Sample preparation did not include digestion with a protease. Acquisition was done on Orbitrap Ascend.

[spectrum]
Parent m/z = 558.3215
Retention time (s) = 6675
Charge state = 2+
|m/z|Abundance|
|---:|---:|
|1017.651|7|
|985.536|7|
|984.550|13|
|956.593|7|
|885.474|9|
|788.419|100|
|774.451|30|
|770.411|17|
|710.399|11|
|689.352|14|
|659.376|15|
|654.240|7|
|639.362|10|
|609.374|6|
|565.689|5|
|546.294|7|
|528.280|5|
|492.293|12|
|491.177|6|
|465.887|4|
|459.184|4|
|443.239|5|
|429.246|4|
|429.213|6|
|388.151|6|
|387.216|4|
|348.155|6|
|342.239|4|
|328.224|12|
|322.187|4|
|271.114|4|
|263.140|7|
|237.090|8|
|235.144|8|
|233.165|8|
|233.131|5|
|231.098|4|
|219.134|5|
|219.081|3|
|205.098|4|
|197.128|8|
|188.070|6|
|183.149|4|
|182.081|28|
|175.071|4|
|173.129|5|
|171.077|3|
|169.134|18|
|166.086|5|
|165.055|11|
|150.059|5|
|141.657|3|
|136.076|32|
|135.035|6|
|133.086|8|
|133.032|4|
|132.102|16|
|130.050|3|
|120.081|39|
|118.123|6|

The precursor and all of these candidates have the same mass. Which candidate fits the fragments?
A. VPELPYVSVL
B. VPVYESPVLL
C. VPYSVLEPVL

Pick C, VPYSVLEPVL. Counting the matched b and y ions gives 4 for A, 3 for B and 8 for C.

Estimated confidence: 0.99
Interpreted peaks: 132.102 [y1], 136.076 [Imm-Y], 169.134 [a2], 197.128 [b2], 328.224 [y3], 348.155 [int. PYS], 429.213 [b4-H2O], 528.280 [b5-H2O], 546.294 [b5], 659.376 [b6], 689.352 [int. PYSVLE], 770.411 [b7-H2O], 788.419 [b7], 885.474 [b8], 984.550 [b9]